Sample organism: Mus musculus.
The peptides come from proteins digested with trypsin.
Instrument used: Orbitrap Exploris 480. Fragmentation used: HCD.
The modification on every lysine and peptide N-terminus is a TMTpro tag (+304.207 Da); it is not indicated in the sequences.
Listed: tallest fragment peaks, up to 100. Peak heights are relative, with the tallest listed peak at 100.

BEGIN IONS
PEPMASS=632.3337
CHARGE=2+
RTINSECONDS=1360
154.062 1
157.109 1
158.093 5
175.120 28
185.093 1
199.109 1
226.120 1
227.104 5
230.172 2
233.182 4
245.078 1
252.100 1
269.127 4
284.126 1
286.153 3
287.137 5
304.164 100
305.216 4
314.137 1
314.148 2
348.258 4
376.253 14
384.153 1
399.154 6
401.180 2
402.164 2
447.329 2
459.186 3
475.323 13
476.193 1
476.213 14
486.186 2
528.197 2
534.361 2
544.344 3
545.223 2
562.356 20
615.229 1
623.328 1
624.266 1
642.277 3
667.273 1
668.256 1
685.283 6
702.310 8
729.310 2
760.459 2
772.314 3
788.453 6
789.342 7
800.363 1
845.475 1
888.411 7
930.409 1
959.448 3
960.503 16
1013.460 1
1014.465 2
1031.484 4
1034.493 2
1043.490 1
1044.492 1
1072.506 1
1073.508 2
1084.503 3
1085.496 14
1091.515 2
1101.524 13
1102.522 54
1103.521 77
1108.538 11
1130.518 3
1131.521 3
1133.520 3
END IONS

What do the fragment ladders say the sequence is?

The precursor at m/z 632.3337 with charge 2+ has a neutral mass of 1262.653 Da.

y ladder, read from the C-terminal end, beginning with water plus a proton (19.018):
y1 175.120: +156.102 = R
y2 304.164: +129.044 = E
y4 476.213: +172.049 = tentatively D + G, order unknown
y6 702.310: +226.097 = tentatively E + P, order unknown
y7 789.342: +87.032 = S
y8 888.411: +99.069 = V
MH+ minus the last y ion: 375.25 = A with the terminal +304.21

b-ion series, N-terminus onward, starting at 1.007 (a proton):
b1 376.253: +375.246 = A with the terminal +304.21
b2 475.323: +99.070 = V
b3 562.356: +87.033 = S
b5 788.453: +226.097 = tentatively E + P, order unknown
b6 845.475: +57.022 = G
b7 960.503: +115.028 = D
Step from the last b ion to MH+ less water: 285.15 = tentatively E + R, or V + W, order unknown

That gives AVS<226.097>GDER; these steps do not settle the rest.

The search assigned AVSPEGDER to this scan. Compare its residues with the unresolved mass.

226.097: PE, 226.095 by calculation
The whole peptide comes to 1262.643 Da, against 1262.653 measured.

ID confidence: very strong
Ions assigned: y2 (304.164), y1 (175.120), b3 (562.356), b7 (960.503), b1 (376.253), y4 (476.213), b2 (475.323), y6 (702.310), y7 (789.342), y8 (888.411), y6-NH3 (685.283), b5 (788.453), int PEGD (399.154), int PE (227.104), y2-NH3 (287.137), y1-NH3 (158.093), intact tag (305.216), a1 (348.258), b3-H2O (544.344), y4-NH3 (459.186), y2-H2O (286.153), y7-NH3 (772.314), a5 (760.459), a2 (447.329), int PEGDE (528.197), a3 (534.361), y3-H2O (401.180), y3-NH3 (402.164), int SP (185.093), b6 (845.475), int PEG (284.126), int PE-CO (199.109), prec-H2O++ (623.328), y1-H2O (157.109), int DE (245.078), int SPE (314.137)